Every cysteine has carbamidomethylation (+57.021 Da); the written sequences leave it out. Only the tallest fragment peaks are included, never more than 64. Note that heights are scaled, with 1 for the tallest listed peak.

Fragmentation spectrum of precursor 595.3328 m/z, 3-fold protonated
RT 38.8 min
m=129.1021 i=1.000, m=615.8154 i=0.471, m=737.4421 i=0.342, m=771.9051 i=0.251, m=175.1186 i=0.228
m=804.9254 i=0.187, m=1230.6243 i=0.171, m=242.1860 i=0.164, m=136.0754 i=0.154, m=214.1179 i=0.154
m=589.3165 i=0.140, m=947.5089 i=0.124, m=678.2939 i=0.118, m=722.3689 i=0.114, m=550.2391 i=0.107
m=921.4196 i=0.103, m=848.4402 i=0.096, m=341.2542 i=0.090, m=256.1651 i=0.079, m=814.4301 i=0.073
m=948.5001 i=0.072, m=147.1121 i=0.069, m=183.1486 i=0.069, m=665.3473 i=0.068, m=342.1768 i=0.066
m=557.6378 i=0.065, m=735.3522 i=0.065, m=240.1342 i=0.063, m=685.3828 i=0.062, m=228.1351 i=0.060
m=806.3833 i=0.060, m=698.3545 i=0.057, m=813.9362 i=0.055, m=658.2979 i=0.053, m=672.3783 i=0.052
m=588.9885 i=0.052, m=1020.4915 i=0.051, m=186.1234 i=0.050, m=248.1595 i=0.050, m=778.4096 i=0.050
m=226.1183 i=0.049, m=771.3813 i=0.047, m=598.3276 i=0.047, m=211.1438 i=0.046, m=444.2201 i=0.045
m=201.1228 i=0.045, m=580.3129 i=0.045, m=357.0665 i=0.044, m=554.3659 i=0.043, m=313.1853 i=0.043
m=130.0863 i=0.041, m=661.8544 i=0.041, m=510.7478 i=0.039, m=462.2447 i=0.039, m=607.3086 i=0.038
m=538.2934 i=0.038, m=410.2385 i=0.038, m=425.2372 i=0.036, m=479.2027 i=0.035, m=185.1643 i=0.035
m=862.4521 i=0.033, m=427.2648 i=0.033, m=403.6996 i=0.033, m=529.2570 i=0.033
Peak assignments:
- y1, 175.1186
- b2, 242.1860
- internal VNV, 313.1853
- b3, 341.2542
- y7++, 403.6996
- internal VNVP, 410.2385
- internal PLVD, 425.2372
- y4, 479.2027
- y9++, 510.7478
- y5, 550.2391
- b5, 554.3659
- y15+++, 557.6378
- y11++, 615.8154
- y12++, 665.3473
- y6, 678.2939
- y13++, 722.3689
- y14++, 771.9051
- y8, 921.4196
- y9, 1020.4915
- y11, 1230.6243
Call: LKVNVPLVDKQACGSR - 0.99
Mods: only the fixed ones; Calculated monoisotopic mass: 1782.9774 Da; Error: -0.5 ppm; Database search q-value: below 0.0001; Species: Nasonia vitripennis; Observed mass: 1782.977 Da

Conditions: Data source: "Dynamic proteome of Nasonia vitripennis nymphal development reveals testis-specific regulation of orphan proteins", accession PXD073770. The material is from Nasonia vitripennis. Protease: trypsin. Which instrument? Q Exactive HF.